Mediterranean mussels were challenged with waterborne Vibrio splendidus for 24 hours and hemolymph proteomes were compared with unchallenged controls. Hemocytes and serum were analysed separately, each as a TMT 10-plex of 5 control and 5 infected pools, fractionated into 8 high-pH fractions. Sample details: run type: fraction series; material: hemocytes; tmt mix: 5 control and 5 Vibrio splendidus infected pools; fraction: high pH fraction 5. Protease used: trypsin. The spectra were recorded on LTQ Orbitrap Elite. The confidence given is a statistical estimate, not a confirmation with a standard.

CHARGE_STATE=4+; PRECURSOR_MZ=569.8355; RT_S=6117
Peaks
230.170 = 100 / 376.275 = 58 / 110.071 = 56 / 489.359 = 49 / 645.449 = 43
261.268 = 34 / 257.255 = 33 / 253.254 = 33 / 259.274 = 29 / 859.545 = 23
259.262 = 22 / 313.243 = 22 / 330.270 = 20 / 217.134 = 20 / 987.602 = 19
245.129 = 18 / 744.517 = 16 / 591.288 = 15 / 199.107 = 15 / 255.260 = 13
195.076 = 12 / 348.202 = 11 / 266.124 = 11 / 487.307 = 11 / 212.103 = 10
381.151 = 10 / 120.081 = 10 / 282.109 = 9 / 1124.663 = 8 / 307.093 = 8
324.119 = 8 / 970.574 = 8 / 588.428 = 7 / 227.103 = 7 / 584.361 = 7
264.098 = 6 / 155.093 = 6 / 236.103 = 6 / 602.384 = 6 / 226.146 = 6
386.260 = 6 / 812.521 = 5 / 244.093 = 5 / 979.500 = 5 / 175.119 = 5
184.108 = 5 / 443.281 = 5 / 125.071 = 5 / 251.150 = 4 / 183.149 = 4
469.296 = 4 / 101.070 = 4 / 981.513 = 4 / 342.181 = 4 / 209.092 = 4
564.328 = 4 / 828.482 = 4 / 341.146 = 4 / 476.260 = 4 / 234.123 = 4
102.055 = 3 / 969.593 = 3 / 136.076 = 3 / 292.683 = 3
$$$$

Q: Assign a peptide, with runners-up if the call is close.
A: NPEK(tmt)PFPLHQDVGVLK(tmt)
Est. probability: 99%

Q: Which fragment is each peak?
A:
- 376.275: y1 +K(tmt)
- 489.359: y2 +L
- 588.428: y3 +V
- 645.449: y4 +G
- 744.517: y5 +V
- 859.545: y6 +D
- 987.602: y7 +Q
- 1124.663: y8 +H
- 212.103: b2 +NP
- 341.146: b3 +E
- 969.593: y7-H2O
- 970.574: y7-NH3
- 195.076: b2-NH3
- 324.119: b3-NH3
- 184.108: a2
- 342.181: int(PFP)
- 348.202: int(PLH)
- 381.151: int(HQD)
- 476.260: int(PLHQ)
- 584.361: int(PEK(tmt))
- 591.288: int(PLHQD)
- 602.384: int(K(tmt)PF)
- 828.482: int(PEK(tmt)PF)
- 101.070: Imm-Q
- 102.055: Imm-E
- 110.071: Imm-H
- 120.081: Imm-F
- 230.170: intact tag